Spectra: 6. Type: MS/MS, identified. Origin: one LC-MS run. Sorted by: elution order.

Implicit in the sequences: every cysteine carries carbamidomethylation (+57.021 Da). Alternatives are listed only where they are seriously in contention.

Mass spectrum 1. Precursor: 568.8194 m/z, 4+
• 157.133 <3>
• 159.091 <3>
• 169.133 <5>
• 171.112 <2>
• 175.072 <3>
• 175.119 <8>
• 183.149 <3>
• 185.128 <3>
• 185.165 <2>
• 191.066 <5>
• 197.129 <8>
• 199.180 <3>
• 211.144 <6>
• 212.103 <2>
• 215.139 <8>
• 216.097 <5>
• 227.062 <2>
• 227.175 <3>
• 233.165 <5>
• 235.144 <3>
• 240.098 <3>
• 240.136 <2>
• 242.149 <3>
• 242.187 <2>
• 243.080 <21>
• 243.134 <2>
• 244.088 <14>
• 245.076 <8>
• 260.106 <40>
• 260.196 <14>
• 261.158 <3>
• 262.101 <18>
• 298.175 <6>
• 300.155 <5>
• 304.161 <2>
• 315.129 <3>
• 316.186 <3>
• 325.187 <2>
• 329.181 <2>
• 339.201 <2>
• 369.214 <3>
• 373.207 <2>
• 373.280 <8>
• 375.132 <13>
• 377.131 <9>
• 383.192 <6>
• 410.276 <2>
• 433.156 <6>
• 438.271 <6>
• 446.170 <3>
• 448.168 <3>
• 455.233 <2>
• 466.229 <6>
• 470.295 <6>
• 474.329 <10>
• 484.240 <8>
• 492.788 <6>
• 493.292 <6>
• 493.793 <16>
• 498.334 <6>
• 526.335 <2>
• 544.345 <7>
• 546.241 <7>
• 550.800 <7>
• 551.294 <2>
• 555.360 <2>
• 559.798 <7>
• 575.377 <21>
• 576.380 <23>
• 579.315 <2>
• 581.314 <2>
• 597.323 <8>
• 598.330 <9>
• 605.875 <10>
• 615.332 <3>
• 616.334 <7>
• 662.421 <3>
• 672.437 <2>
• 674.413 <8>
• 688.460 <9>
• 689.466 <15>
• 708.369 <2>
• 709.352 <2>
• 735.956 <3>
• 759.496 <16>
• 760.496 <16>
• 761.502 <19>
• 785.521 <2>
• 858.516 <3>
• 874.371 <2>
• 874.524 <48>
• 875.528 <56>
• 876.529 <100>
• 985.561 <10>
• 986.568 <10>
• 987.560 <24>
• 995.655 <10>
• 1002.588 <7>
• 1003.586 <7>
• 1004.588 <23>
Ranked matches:
1. SSEELQQFITNPIIKPATKK 0.90
Calculated monoisotopic mass: 2271.2474 Da | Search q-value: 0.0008
Matched peaks: y11++ at 605.875, y9 at 995.655, y5 at 544.345, b5 at 546.241, y9++ at 498.334, b4 at 433.156, y13++ at 735.956, b2 at 175.072, y12++ at 662.421, y7 at 785.521, y10++ at 555.360, y6 at 672.437, y5-H2O at 526.335
Another precursor seems to contribute: MQDAITTLIK, 2+, precursor 567.32. Ions: b2 at 260.106, y2 at 260.196, y3 at 373.280, b3 at 375.132, b4 at 446.170, y4 at 474.329, y5 at 575.377, y6 at 688.460, y7 at 759.496, y8 at 874.524, y9 at 1002.588

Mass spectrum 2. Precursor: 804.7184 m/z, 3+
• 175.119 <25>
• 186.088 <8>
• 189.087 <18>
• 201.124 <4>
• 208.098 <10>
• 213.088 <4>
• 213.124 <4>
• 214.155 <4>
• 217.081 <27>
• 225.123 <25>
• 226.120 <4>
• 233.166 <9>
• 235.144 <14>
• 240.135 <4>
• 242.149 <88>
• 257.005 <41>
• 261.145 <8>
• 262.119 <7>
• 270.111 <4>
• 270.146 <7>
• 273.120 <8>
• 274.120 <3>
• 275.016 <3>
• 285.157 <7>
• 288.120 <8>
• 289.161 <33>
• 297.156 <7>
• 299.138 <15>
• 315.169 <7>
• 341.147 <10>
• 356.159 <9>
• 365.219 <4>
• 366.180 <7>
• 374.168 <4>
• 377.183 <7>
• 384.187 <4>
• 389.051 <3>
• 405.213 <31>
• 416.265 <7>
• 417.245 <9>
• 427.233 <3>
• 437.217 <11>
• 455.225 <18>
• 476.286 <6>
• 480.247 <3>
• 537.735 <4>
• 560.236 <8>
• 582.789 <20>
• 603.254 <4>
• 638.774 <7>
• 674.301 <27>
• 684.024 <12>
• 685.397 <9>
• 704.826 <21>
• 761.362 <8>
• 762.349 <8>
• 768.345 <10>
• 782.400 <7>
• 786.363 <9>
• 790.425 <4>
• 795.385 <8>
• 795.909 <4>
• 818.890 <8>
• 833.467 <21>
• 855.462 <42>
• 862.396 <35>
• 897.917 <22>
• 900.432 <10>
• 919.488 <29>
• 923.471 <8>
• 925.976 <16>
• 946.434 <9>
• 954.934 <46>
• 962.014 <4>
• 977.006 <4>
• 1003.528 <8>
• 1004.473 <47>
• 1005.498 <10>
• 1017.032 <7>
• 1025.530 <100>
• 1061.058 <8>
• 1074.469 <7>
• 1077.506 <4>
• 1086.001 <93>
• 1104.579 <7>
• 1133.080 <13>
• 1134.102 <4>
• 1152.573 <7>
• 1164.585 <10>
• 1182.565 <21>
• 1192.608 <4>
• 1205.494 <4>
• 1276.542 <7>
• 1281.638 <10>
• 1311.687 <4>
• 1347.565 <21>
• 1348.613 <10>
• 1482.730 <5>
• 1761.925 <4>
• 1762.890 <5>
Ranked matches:
1. LQYVNASLDEDSEDFRNQLR 0.99
Calculated monoisotopic mass: 2411.1353 Da | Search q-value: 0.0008
Matched peaks: y18++ at 1086.001, b2 at 242.149, y17++ at 1004.473, y16++ at 954.934, y14++ at 862.396, b3 at 405.213, b2-NH3 at 225.123, y1 at 175.119, y15++ at 897.917, y6 at 833.467, y11++ at 704.826, y9++ at 582.789, y9 at 1164.585, y6++ at 417.245, y16-NH3++ at 946.434, y13++ at 818.890, int(NAS) at 273.120, y12++ at 762.349, int(YVN) at 377.183, int(VNA) at 285.157, y3 at 416.265, a2 at 214.155

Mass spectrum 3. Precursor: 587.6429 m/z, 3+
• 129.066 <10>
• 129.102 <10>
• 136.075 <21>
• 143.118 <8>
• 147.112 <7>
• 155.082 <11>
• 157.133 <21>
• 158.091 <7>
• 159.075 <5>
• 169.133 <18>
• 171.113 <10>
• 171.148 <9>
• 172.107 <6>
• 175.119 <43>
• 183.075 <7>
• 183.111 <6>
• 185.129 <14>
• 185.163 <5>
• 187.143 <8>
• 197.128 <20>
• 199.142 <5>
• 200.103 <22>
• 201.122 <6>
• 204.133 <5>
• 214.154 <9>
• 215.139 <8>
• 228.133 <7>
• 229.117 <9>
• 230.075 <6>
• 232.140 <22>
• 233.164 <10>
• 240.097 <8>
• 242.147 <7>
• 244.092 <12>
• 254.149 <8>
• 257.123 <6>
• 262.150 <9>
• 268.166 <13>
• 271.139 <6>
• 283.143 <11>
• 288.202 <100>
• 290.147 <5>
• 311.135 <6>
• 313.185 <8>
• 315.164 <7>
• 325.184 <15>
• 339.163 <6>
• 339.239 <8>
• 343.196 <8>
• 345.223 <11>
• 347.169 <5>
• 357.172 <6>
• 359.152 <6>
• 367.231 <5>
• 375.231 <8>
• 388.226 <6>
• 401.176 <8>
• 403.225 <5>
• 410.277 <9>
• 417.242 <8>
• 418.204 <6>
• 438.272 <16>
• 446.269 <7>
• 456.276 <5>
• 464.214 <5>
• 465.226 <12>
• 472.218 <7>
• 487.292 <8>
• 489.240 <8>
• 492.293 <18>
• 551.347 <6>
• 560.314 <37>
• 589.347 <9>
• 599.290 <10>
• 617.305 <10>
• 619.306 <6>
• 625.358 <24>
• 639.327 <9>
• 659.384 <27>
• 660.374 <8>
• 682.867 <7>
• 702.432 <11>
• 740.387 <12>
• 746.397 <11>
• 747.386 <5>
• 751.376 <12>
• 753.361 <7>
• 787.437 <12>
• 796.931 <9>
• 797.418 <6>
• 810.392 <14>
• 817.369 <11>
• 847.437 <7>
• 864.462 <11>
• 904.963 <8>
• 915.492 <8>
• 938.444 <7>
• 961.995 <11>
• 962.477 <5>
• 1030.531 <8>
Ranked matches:
1. LGPVALGSQQGNM(ox)FLGR 0.99
Calculated monoisotopic mass: 1759.9039 Da | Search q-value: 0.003
Matched peaks: y1 at 175.119, y2 at 232.140, y4 at 492.293, b5 at 438.272, y7 at 810.392, b3 at 268.166, y3 at 345.223, y7-CH4SO at 746.397, b2 at 171.113, y5 at 639.327, a5 at 410.277, a2 at 143.118, a4 at 339.239, y8 at 938.444, y1-NH3 at 158.091, b4 at 367.231, y14++ at 747.386

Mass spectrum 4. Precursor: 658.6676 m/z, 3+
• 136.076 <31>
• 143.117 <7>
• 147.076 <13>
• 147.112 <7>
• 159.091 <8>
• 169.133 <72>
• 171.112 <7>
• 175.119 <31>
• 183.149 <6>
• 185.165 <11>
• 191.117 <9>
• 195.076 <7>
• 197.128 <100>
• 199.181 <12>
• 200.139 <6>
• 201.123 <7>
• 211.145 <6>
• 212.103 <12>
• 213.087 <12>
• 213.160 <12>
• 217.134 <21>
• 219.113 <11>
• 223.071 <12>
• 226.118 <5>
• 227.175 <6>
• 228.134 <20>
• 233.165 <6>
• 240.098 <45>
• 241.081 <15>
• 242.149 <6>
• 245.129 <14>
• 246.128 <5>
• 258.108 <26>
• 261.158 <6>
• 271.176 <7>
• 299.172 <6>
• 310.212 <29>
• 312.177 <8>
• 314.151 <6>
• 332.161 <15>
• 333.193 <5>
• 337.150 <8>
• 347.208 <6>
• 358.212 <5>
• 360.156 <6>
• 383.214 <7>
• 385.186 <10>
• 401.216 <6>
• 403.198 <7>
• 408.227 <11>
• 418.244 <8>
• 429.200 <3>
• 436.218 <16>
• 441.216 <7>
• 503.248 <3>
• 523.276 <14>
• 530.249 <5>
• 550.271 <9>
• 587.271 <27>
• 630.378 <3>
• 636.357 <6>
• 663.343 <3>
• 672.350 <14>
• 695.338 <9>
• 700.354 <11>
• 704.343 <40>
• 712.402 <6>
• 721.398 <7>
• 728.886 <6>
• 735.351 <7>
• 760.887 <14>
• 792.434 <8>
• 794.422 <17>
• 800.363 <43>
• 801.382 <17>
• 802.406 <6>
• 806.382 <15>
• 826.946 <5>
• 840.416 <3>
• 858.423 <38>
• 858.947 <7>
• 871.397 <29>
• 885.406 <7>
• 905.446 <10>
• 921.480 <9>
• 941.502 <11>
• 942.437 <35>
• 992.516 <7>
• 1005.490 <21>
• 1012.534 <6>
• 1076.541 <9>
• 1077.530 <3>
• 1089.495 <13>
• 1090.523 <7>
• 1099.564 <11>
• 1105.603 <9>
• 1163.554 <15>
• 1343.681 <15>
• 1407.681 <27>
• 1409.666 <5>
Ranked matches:
1. EQPVLPFSAFGTLGM(ox)AHR 0.99
Calculated monoisotopic mass: 1972.9829 Da | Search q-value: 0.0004
Matched peaks: b2-H2O at 240.098, y13++ at 704.343, y8 at 858.423, y1 at 175.119, int(PVL) at 310.212, y5 at 587.271, y13 at 1407.681, b2 at 258.108, y9 at 1005.490, y8-CH4SO at 794.422, b4-H2O at 436.218, y13-CH4SO at 1343.681, b2-NH3 at 241.081, int(PFS) at 332.161, y11 at 1163.554, y14++ at 760.887, y5-CH4SO at 523.276, y13-CH4SO++ at 672.350, y6 at 700.354, y11-CH4SO at 1099.564, y13-H2O++ at 695.338, b3-H2O at 337.150, y2 at 312.177, y16++ at 858.947, int(PFSA) at 403.198, y3 at 383.214, int(PFS-H2O) at 314.151, y14-CH4SO++ at 728.886, y6-CH4SO at 636.357, y10-CH4SO at 1012.534, int(LPF) at 358.212, y4 at 530.249, y16-CH4SO++ at 826.946, y8-H2O at 840.416, y9++ at 503.248
Another precursor seems to contribute: GGLFAAPDFYMK, 2+, precursor 658.82. Ions: y1 at 147.112, b3 at 228.134, y3 at 441.216, y6 at 800.363, y7 at 871.397, y8 at 942.437

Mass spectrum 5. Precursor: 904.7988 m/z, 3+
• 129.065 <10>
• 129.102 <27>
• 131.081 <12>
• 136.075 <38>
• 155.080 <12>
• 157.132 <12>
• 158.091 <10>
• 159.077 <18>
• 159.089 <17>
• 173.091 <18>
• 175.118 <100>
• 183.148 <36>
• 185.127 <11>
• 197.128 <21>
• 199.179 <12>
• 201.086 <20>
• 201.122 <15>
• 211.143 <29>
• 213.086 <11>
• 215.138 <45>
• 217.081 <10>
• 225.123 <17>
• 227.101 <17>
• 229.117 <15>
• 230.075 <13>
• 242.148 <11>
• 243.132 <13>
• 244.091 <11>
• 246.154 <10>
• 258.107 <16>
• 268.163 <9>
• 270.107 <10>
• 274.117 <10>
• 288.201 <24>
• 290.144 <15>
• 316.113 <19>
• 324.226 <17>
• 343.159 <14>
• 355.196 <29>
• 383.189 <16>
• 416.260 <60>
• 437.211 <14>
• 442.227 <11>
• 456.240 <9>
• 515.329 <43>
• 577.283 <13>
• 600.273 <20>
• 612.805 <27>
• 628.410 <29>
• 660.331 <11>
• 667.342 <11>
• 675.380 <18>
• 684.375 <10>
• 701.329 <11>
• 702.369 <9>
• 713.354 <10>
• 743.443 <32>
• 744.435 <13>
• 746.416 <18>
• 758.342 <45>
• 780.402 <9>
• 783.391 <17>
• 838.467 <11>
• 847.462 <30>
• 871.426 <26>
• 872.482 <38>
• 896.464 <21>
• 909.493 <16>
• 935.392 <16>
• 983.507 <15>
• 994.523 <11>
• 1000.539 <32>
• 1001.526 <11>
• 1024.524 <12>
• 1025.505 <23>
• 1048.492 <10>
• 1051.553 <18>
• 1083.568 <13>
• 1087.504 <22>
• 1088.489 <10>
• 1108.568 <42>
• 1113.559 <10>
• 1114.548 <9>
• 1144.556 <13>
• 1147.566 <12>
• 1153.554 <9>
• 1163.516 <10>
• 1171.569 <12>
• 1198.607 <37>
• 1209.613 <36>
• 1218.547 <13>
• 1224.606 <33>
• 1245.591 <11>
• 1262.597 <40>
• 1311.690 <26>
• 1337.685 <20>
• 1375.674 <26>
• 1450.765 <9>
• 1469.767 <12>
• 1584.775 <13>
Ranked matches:
1. AEDPEKILEQAIIDM(ox)QEDLVQLR 0.99
Calculated monoisotopic mass: 2711.3688 Da | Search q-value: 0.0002
Matched peaks: y1 at 175.118, y3 at 416.260, y4 at 515.329, y10 at 1262.597, y7 at 872.482, y10-CH4SO at 1198.607, b11 at 1224.606, y8 at 1000.539, y6 at 743.443, int(PEK) at 355.196, y5 at 628.410, b11++ at 612.805, y11-CH4SO at 1311.690, y11 at 1375.674, y2 at 288.201, b9 at 1025.505, b8 at 896.464, b2 at 201.086, b12 at 1337.685, b3 at 316.113, a2 at 173.091, b7 at 783.391, b7-H2O++ at 383.189, y8-NH3 at 983.507, y9-CH4SO at 1083.568, b10++ at 577.283, y9 at 1147.566, y10-NH3 at 1245.591, int(LEQA) at 442.227, b12-H2O++ at 660.331, y1-NH3 at 158.091, y13++ at 780.402, b10 at 1153.554, int(DLVQ) at 456.240, b13 at 1450.765

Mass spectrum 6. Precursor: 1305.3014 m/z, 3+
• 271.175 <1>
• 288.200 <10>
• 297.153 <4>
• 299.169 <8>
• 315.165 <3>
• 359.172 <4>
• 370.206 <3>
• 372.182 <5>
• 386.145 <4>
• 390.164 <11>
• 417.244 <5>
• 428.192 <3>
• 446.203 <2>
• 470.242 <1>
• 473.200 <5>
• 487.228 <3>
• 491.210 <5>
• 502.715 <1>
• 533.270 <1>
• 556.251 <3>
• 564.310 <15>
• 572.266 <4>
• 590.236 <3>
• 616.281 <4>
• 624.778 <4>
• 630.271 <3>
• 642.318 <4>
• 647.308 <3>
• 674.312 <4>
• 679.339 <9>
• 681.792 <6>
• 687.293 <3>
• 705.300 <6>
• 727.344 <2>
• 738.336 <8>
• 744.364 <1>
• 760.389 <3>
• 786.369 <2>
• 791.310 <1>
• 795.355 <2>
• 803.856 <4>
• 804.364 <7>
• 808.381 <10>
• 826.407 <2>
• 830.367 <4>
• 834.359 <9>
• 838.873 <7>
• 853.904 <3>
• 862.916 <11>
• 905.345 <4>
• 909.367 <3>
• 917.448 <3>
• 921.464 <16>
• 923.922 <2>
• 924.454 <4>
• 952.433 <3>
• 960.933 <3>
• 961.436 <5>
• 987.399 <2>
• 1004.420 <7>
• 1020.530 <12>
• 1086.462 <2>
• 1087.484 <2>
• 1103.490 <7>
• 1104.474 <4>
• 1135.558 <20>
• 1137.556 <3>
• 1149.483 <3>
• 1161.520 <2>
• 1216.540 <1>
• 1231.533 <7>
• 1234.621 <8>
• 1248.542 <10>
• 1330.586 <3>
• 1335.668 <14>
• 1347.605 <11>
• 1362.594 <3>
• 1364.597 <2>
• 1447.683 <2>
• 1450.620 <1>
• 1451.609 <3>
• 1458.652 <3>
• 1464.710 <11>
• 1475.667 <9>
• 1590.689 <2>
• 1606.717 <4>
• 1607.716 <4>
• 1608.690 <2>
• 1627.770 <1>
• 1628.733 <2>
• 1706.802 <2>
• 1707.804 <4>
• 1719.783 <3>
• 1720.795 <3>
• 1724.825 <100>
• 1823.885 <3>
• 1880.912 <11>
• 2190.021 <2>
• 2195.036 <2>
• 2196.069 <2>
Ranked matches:
1. LMPQCGFSNNVVQMLNSLGVPYETVDVLEDFEIR 0.99
Calculated monoisotopic mass: 3912.8736 Da | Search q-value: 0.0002
Matched peaks: y14 at 1724.825, y9 at 1135.558, y7 at 921.464, y4 at 564.310, y11 at 1335.668, y8 at 1020.530, int(PYE) at 390.164, b12 at 1347.605, y16 at 1880.912, y12 at 1464.710, y14++ at 862.916, y6 at 808.381, b11 at 1248.542, y2 at 288.200, b7 at 834.359, b13 at 1475.667, y5 at 679.339, y10 at 1234.621, b11-NH3 at 1231.533, int(PYETVD) at 705.300, int(PYET) at 491.210, y3 at 417.244, int(NSLG) at 372.182, int(VQM) at 359.172, b14 M+1 at 1607.716, int(LNS-H2O) at 297.153, b14 at 1606.717, int(PQC) at 386.145, y14-NH3 at 1707.804, int(PQCGF) at 590.236, y15 at 1823.885, int(LNS) at 315.165, b15 M+1 at 1720.795, b5 at 630.271, int(QMLN) at 487.228, b12-NH3 at 1330.586, b13-NH3 at 1458.652, b6 at 687.293, b15 at 1719.783, b10 at 1149.483, y14-H2O++ at 853.904, int(MLNS) at 446.203, y14-H2O at 1706.802, y19 at 2195.036, y12-NH3 at 1447.683, b20 at 2190.021, b4 at 470.242, y2-NH3 at 271.175, y13 at 1627.770

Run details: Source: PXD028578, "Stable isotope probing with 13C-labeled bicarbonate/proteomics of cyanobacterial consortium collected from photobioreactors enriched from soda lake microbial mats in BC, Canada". Origin (species): Phormidium sp. OSCR. Cell pellets lysed in SDT buffer with bead beating and heating; FASP tryptic digestion; nanoLC on 50 cm PepMap C18 column, 260 min gradient, Q Exactive Plus Orbitrap; 13C/12C of peptides by Calis-p. Recorded for this sample: material: cell pellet; treatment: 13C-bicarbonate (2% 13C); setting: stirred photobioreactor, 16:8 h light:dark. Peptides were produced with trypsin as the protease. The technique used to fragment the peptides was HCD.